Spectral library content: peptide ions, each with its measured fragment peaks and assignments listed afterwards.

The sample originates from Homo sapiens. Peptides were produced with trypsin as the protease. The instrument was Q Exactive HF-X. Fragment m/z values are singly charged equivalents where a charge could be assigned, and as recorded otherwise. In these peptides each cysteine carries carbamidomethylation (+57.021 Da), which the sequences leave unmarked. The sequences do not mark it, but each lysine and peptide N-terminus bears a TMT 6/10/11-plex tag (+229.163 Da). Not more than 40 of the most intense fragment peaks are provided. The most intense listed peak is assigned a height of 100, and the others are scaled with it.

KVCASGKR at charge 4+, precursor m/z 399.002
112.087 <2> (immonium R-NH3) | 133.043 <3> (immonium C(cam)) | 175.119 <9> (y1) | 214.756 <2> | 230.171 <13> (whole tag) |
432.311 <2> | 559.434 <5> (a1) | 572.373 <2> (y3-NH3) | 587.429 <4> (b1) | 658.503 <4> (a2) |
659.405 <3> (y4-NH3) | 686.498 <10> (b2) | 703.524 <3> | 755.519 <3> | 818.533 <3> (a3) |
846.529 <7> (b3) | 889.571 <3> (a4) | 907.499 <4> (y6) | 917.564 <3> (b4) | 1006.568 <6> (y7) |
1078.647 <2> | 1206.701 <4> | 1260.713 <4> | 1266.730 <4> | 1278.735 <23> |
1282.759 <11> | 1284.753 <10> | 1307.736 <3> | 1311.751 <3> | 1363.827 <7> |
1390.883 <8> (a7) | 1416.844 <2> | 1418.867 <6> (b7) | 1420.848 <7> | 1435.864 <100> |
1464.862 <6> | 1494.890 <2> | 1496.896 <2> | 1574.980 <2> | 1592.990 <76> (precursor)
Match confidence: 0.98

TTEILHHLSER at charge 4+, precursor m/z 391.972
102.055 <11> (immonium E) | 110.071 <100> (immonium H) | 136.076 <2> | 158.093 <3> (y1-NH3) | 166.061 <7> |
173.150 <4> | 175.119 <16> (y1) | 176.160 <3> | 178.134 <7> | 183.113 <2> |
202.109 <2> | 215.513 <2> | 223.156 <15> (internal-LH-CO) | 230.171 <43> (whole tag) | 234.124 <6> |
251.151 <21> (internal-LH) | 258.099 <5> | 275.126 <5> (internal-HH) | 287.192 <5> | 303.223 <7> (a1) |
331.218 <16> (b1) | 365.239 <10> | 370.199 <3> | 376.276 <20> | 388.240 <6> |
404.272 <5> (a2) | 414.256 <8> (b2-H2O) | 432.266 <13> (b2) | 478.323 <5> | 484.325 <2> |
489.361 <14> | 504.278 <16> (y4) | 506.318 <14> | 533.314 <7> (a3) | 561.309 <11> (b3) |
625.414 <11> | 641.338 <28> (y5) | 643.378 <4> | 727.467 <4> | 778.397 <8> (y6)
Match confidence: 0.99